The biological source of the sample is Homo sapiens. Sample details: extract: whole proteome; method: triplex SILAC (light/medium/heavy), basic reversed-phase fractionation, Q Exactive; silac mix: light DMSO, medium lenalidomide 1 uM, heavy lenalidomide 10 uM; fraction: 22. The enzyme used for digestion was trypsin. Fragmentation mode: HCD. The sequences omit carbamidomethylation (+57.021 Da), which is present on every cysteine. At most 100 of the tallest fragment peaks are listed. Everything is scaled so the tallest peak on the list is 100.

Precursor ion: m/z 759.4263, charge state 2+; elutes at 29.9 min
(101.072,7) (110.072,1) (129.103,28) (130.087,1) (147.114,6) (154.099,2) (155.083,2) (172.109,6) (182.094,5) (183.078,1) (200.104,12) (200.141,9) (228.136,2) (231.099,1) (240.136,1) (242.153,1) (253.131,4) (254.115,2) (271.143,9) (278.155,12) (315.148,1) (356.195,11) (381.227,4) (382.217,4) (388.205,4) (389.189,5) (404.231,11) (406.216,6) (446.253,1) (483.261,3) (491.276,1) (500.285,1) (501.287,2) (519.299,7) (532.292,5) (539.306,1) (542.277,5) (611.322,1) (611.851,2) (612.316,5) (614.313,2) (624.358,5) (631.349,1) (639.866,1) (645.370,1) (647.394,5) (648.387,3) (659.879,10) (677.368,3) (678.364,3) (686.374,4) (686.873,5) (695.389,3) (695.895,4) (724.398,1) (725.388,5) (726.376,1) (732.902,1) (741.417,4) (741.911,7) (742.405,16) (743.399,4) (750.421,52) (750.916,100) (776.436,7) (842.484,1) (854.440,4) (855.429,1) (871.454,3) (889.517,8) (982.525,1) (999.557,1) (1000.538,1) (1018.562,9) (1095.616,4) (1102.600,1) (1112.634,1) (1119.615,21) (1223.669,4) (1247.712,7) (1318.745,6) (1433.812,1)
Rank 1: QAAKTEIEKLQMK - 99%
Elemental formula: C65H116N18O21S
Theoretical neutral mass: 1516.8283 Da
Explained intensity: 83%
Backbone bonds with an ion: 12 of 12
Protein's organism: Homo sapiens
Order taken from the database: none
Ions assigned:
147.114,y1
278.155,y2
406.216,y3
519.299,y4
647.394,y5
776.436,y6
889.517,y7
1018.562,y8
1119.615,y9
1247.712,y10
624.358,y10++
1318.745,y11
659.879,y11++
695.389,y12++
200.104,b2
271.143,b3
500.285,b5
742.405,b7
871.454,b8
999.557,b9
1112.634,b10
686.374,b12++
129.103,y1-H2O
130.087,y1-NH3
388.205,y3-H2O
389.189,y3-NH3
501.287,y4-H2O
1102.600,y9-NH3
686.873,y12-NH3++
182.094,b2-H2O
183.078,b2-NH3
253.131,b3-H2O
254.115,b3-NH3
381.227,b4-H2O
483.261,b5-NH3
611.322,b6-H2O
724.398,b7-H2O
725.388,b7-NH3
854.440,b8-NH3
982.525,b9-NH3
491.276,b9-H2O++
1095.616,b10-NH3
1223.669,b11-NH3
611.851,b11-H2O++
677.368,b12-H2O++
101.072,a1
172.109,a2
750.421,p-H2O++
750.916,p-NH3++
200.141,internal AK
231.099,internal TE
242.153,internal LQ
695.895,y12++ iso1